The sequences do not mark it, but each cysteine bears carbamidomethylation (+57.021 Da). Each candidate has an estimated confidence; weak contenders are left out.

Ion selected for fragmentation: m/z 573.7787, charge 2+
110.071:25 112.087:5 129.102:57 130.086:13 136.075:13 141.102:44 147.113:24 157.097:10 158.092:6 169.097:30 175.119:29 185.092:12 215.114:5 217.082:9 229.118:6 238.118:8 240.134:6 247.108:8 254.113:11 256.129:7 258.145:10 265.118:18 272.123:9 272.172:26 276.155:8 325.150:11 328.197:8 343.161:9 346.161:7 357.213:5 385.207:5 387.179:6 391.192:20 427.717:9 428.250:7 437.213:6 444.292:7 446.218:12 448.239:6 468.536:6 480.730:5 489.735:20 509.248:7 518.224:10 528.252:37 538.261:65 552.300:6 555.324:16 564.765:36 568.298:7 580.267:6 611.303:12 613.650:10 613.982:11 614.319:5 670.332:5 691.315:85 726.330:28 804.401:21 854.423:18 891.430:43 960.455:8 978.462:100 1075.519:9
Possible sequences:
* APSSIYHSER | 99%
Formula: C49H75N15O17
Precursor error: -3.2 ppm
Matched intensity: 62%
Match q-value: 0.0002
From protein: P24 oleosin isoform B (P29531)
Residues: 39-48
Protein's organism: Glycine max
Observed mass: 1145.543 Da
Matched peaks:
110.071 25 imm(H)
112.087 5 imm(R-NH3)
129.102 57 ?
130.086 13 ?
136.075 13 imm(Y)
141.102 44 a2
147.113 24 ?
157.097 10 int(PS-CO)
158.092 6 y1-NH3
169.097 30 b2
175.119 29 y1
185.092 12 int(PS)
215.114 5 ?
217.082 9 int(SE)
229.118 6 ?
238.118 8 b3-H2O
240.134 6 ?
247.108 8 ?
254.113 11 int(PSS-H2O)
256.129 7 b3
258.145 10 ?
265.118 18 ?
272.123 9 int(PSS)
272.172 26 ?
276.155 8 ?
325.150 11 b4-H2O
328.197 8 ?
343.161 9 b4
346.161 7 y5²⁺
357.213 5 ?
385.207 5 int(PSSI)
387.179 6 ?
391.192 20 y3
427.717 9 ?
428.250 7 ?
437.213 6 y7-H2O²⁺
444.292 7 ?
446.218 12 y7²⁺
448.239 6 ?
468.536 6 ?
480.730 5 y8-H2O²⁺
489.735 20 y8²⁺
509.248 7 ?
518.224 10 ?
528.252 37 y4
538.261 65 y9²⁺
552.300 6 ?
555.324 16 ?
564.765 36 ?
568.298 7 ?
580.267 6 ?
611.303 12 ?
613.650 10 ?
613.982 11 ?
614.319 5 ?
670.332 5 ?
691.315 85 y5
726.330 28 ?
804.401 21 y6
854.423 18 ?
891.430 43 y7
960.455 8 y8-H2O
978.462 100 y8
1075.519 9 y9

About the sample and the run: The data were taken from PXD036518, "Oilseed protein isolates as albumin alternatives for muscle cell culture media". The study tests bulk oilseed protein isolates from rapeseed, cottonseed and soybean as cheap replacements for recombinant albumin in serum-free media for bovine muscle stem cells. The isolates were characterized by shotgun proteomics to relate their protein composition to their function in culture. Sample conditions: organism: Glycine max; material: soybean protein isolate; extract: alkaline extraction, acid precipitation, soluble at pH 7.2, ultrafiltration 3 kDa. enzyme=trypsin. Fragmentation: HCD; instrument: Orbitrap Exploris 480.